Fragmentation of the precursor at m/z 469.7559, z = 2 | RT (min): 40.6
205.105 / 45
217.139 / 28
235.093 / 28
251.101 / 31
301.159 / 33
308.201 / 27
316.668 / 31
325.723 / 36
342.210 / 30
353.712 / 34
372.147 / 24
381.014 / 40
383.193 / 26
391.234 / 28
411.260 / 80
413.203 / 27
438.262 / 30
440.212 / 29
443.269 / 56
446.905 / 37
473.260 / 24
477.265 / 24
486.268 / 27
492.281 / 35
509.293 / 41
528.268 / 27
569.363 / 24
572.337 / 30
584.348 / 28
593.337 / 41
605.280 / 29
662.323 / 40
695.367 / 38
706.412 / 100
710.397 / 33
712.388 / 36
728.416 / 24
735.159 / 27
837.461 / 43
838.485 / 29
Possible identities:
  TMLTTIMK	very strong, 98%
Modifications: none | Precursor mass error: -0.4 ppm | Bond coverage: 5 of 7 | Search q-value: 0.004 | Stretches of unproven order: I6-K8
Annotation:
353.712,y6++
391.234,y3+
492.281,y4+
593.337,y5+
706.412,y6+
837.461,y7+

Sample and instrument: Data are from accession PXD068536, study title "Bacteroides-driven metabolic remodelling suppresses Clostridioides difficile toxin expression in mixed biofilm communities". The sample material stems from Phocaeicola dorei CL02T00C15. Experimental condition: strain: CL02T00C15; medium: SAB+ broth. Enzyme: trypsin. The spectra were recorded on timsTOF Pro.